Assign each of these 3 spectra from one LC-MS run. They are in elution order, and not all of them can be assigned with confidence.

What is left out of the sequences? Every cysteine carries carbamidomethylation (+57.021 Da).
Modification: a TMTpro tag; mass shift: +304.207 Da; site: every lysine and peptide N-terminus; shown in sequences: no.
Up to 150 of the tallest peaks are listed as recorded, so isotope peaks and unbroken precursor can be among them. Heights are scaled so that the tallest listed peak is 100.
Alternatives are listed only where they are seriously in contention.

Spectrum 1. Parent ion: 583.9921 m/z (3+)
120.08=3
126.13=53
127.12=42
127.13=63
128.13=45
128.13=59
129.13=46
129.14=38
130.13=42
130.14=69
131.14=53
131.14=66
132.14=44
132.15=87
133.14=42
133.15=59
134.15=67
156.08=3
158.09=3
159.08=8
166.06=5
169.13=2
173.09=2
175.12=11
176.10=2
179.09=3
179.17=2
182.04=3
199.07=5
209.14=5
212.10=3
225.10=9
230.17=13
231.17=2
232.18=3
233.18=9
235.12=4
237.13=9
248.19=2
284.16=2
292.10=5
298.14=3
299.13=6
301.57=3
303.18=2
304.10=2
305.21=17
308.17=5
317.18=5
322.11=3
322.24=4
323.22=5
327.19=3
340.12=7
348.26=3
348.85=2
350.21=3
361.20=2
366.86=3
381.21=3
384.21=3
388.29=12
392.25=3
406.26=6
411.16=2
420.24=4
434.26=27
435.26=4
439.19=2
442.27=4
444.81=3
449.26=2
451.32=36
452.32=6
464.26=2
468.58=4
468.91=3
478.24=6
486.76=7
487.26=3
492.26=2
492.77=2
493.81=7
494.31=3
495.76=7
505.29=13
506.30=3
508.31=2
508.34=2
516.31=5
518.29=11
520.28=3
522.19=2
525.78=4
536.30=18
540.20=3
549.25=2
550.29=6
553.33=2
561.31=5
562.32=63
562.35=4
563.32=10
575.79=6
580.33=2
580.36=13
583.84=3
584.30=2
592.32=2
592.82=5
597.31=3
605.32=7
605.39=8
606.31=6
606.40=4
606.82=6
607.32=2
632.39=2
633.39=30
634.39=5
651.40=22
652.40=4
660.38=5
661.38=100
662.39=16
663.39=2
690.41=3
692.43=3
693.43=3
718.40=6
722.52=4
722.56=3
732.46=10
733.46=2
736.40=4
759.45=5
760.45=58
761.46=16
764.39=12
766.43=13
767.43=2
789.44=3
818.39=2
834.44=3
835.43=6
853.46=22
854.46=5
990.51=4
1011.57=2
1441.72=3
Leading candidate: EAGVVHSDAEK (99%)
PTMs: only the fixed ones
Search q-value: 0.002
Neutral mass: 1748.954 Da
Annotated peaks: 126.13 -> tag reporter | 127.12 -> tag reporter | 127.13 -> tag reporter | 128.13 -> tag reporter | 128.13 -> tag reporter | 129.13 -> tag reporter | 129.14 -> tag reporter | 130.13 -> tag reporter | 130.14 -> tag reporter | 131.14 -> tag reporter | 131.14 -> tag reporter | 132.14 -> tag reporter | 132.15 -> tag reporter | 133.14 -> tag reporter | 133.15 -> tag reporter | 134.15 -> tag reporter | 209.14 -> int(VH-CO) | 225.10 -> int(HS) | 237.13 -> int(VH) | 305.21 -> cleaved tag | 322.11 -> int(HSD-H2O) | 340.12 -> int(HSD) | 406.26 -> a1 | 411.16 -> int(HSDA) | 434.26 -> b1 | 435.26 -> b1 isotope | 439.19 -> int(VHSD) | 449.26 -> b6++ | 451.32 -> y1 | 452.32 -> y1 isotope | 486.76 -> y6-H2O++ | 487.26 -> y6-H2O++ isotope | 492.77 -> b7++ | 495.76 -> y6++ | 505.29 -> b2 | 506.30 -> b2 isotope | 550.29 -> b8++ | 562.32 -> b3 | 562.35 -> y2-H2O | 563.32 -> b3 isotope | 580.36 -> y2 | 633.39 -> y3-H2O | 634.39 -> y3-H2O isotope | 651.40 -> y3 | 652.40 -> y3 isotope | 661.38 -> b4 | 662.39 -> b4 isotope | 663.39 -> b4 2nd isotope | 732.46 -> a5 | 733.46 -> a5 isotope | 760.45 -> b5 | 761.46 -> b5 isotope | 766.43 -> y4 | 767.43 -> y4 isotope | 853.46 -> y5 | 854.46 -> y5 isotope | 990.51 -> y6

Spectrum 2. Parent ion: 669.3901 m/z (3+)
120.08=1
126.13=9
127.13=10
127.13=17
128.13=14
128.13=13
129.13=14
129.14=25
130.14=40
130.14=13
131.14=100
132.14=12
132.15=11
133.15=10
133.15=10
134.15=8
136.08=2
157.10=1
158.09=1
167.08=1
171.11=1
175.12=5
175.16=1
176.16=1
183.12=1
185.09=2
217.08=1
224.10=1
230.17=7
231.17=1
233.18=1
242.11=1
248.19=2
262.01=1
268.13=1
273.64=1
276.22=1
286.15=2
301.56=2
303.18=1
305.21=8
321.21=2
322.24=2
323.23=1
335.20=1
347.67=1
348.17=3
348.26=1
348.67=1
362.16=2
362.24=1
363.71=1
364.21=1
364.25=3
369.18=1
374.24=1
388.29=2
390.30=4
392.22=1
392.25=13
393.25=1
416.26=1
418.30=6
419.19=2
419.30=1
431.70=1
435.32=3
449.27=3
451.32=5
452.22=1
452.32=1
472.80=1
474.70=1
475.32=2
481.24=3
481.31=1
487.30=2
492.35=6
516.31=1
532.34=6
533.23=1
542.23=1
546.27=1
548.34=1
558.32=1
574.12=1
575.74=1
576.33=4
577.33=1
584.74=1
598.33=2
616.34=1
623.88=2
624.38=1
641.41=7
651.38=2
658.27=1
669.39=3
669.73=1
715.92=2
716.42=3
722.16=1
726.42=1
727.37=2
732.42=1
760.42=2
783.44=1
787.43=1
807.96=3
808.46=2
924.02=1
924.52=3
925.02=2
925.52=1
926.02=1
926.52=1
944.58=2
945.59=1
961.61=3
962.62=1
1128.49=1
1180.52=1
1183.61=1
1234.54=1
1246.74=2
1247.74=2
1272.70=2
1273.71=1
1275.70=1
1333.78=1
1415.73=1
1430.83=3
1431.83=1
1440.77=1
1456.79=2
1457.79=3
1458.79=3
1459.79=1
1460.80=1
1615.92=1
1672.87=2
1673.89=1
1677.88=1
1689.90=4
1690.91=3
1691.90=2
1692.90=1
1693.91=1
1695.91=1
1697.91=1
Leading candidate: SPSPSPTSPGSLRK (75%)
Neutral mass: 2005.148 Da
Annotated peaks: 126.13 -> tag reporter | 127.13 -> tag reporter | 127.13 -> tag reporter | 128.13 -> tag reporter | 128.13 -> tag reporter | 129.13 -> tag reporter | 129.14 -> tag reporter | 130.14 -> tag reporter | 130.14 -> tag reporter | 131.14 -> tag reporter | 132.14 -> tag reporter | 132.15 -> tag reporter | 133.15 -> tag reporter | 133.15 -> tag reporter | 134.15 -> tag reporter | 224.10 -> int(SPG-H2O) | 242.11 -> int(SPG) | 305.21 -> cleaved tag | 364.25 -> a1 | 369.18 -> int(PSPS) | 392.25 -> b1 | 393.25 -> b1 isotope | 451.32 -> y1 | 452.32 -> y1 isotope | 472.80 -> y6-NH3++ | 481.31 -> y6++ | 516.31 -> y7-NH3++ | 548.34 -> a3 | 558.32 -> b3-H2O | 576.33 -> b3 | 577.33 -> b3 isotope | 623.88 -> y9++ | 624.38 -> y9++ isotope | 715.92 -> y11++ | 716.42 -> y11++ isotope | 732.42 -> a5 | 760.42 -> b5 | 807.96 -> y13++ | 808.46 -> y13++ isotope | 944.58 -> y6-NH3 | 945.59 -> y6-NH3 isotope | 961.61 -> y6 | 962.62 -> y6 isotope | 1246.74 -> y9 | 1247.74 -> y9 isotope | 1333.78 -> y10 | 1430.83 -> y11 | 1431.83 -> y11 isotope

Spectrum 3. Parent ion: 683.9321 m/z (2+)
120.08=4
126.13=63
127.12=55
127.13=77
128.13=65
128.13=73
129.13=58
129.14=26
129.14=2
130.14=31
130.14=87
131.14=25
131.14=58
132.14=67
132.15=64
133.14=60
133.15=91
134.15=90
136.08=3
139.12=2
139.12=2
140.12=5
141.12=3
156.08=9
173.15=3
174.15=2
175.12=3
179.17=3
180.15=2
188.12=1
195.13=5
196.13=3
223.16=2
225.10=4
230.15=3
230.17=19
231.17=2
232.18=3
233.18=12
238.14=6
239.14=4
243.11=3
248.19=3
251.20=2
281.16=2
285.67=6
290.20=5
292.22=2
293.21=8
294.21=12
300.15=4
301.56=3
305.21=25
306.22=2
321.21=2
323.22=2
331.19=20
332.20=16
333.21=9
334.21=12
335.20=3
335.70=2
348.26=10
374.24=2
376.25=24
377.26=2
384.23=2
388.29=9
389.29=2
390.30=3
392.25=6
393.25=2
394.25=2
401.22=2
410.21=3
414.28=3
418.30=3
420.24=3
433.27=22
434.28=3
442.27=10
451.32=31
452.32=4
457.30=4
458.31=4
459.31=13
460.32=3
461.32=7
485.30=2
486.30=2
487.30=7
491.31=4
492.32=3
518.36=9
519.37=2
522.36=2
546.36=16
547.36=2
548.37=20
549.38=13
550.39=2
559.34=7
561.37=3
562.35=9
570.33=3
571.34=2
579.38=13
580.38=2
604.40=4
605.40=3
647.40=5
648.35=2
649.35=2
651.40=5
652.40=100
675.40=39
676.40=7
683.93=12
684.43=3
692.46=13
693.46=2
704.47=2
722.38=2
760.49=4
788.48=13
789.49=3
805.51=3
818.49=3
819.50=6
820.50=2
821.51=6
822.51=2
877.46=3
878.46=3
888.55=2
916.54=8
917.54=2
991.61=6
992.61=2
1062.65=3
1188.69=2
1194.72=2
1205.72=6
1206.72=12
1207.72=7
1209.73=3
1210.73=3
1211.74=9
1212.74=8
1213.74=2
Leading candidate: AAVELAGK (65%)
Neutral mass: 1365.850 Da
Annotated peaks: 126.13 -> tag reporter | 127.12 -> tag reporter | 127.13 -> tag reporter | 128.13 -> tag reporter | 128.13 -> tag reporter | 129.13 -> tag reporter | 129.14 -> tag reporter | 129.14 -> tag reporter | 130.14 -> tag reporter | 130.14 -> tag reporter | 131.14 -> tag reporter | 131.14 -> tag reporter | 132.14 -> tag reporter | 132.15 -> tag reporter | 133.14 -> tag reporter | 133.15 -> tag reporter | 134.15 -> tag reporter | 300.15 -> int(AVE) | 305.21 -> cleaved tag | 306.22 -> cleaved tag isotope | 348.26 -> a1 | 376.25 -> b1 | 377.26 -> b1 isotope | 451.32 -> y1 | 452.32 -> y1 isotope | 487.30 -> y7-H2O++ | 491.31 -> y2-NH3 | 518.36 -> a3 | 519.37 -> a3 isotope | 546.36 -> b3 | 547.36 -> b3 isotope | 561.37 -> y3-H2O | 562.35 -> y3-NH3 | 579.38 -> y3 | 580.38 -> y3 isotope | 647.40 -> a4 | 675.40 -> b4 | 676.40 -> b4 isotope | 683.93 -> prec++ | 684.43 -> prec++ isotope | 692.46 -> y4 | 693.46 -> y4 isotope | 760.49 -> a5 | 788.48 -> b5 | 789.49 -> b5 isotope | 821.51 -> y5 | 822.51 -> y5 isotope | 888.55 -> a7 | 916.54 -> b7 | 917.54 -> b7 isotope | 991.61 -> y7 | 992.61 -> y7 isotope

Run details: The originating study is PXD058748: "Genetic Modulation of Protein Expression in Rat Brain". The sample was sourced from Rattus norvegicus. Sample details: material: whole brain. Digestion of the proteins employed trypsin. The fragmentation method was HCD, and the measurements were made on Orbitrap Fusion.